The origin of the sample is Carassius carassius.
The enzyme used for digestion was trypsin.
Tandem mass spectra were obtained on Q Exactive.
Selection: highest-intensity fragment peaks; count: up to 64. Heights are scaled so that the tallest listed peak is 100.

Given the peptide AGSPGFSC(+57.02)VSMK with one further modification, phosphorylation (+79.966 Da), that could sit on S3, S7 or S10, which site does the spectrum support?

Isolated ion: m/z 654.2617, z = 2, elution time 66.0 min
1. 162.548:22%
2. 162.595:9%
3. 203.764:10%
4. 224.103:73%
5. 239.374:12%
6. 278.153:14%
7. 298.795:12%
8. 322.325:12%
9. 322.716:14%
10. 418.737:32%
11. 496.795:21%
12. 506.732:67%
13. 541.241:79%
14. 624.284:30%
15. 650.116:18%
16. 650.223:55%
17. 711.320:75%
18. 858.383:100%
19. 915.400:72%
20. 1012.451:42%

A modification at S3 accounts for y6 at 711.320, y7 at 858.383 and y8 at 915.400, whereas one at S7 does not. Placement on S3 fits y6 at 711.320, y7 at 858.383 and y8 at 915.400; placement on S10 does not. With the modification at S3, the peptide reads AGS(+79.97)PGFSC(+57.02)VSMK.

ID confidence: 99%
What each peak is:
858.383 → y7
541.241 → y10-H3PO4++
711.320 → y6
915.400 → y8
506.732 → y9++
1012.451 → y9
624.284 → y5
278.153 → y2